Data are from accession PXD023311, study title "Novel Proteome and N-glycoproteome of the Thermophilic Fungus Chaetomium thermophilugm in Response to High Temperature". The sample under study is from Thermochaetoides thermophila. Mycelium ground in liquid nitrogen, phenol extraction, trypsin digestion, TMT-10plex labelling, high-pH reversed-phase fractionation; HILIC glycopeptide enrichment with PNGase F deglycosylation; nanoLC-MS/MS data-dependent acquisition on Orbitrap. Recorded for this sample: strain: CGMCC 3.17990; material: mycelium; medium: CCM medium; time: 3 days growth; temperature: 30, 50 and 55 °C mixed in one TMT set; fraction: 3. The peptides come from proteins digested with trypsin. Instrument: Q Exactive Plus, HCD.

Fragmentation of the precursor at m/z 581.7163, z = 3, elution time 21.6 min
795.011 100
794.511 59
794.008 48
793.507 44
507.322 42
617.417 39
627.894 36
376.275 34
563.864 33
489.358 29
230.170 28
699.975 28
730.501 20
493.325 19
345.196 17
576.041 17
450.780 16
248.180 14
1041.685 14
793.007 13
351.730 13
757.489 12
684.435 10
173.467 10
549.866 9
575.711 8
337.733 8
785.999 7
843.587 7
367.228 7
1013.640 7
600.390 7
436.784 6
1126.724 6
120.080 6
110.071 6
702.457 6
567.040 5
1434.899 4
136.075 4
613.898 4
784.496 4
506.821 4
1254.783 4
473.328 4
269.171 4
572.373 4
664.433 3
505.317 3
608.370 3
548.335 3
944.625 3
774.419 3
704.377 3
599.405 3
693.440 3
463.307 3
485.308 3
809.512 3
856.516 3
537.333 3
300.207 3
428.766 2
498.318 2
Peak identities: y1 +K(tmt) = 376.275, y2 +L = 489.358, y3 +Q = 617.417, y4 +I = 730.501, y5 +L = 843.587, y6 +T = 944.625, y7 +P = 1041.685, y8++ +K(tmt) = 699.975, b1 +(tmt)-D = 345.196, b2 +K(tmt) = 702.457, b2++ = 351.730, b4++ +PT = 450.780, b5 +L = 1013.640, b5++ = 507.322, b6 +I = 1126.724, b6++ = 563.864, b7 +Q = 1254.783, b7++ = 627.894, b8++ +L = 684.435, y3-H2O = 599.405, y3-NH3 = 600.390, b5-H2O++ = 498.318, precursor-H2O+++ = 575.711, precursor-NH3+++ = 576.041, cleaved tag = 230.170
Hits:
1) (tmt)-DK(tmt)PTLIQLK(tmt): 99%
Precursor mass error: -0.2 ppm | Matched intensity: 49% | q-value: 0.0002 | From protein: Transketolase (CTHT_0066780, G0SGL7) | Observed mass: 1742.127 Da | Residues the ladder does not order: none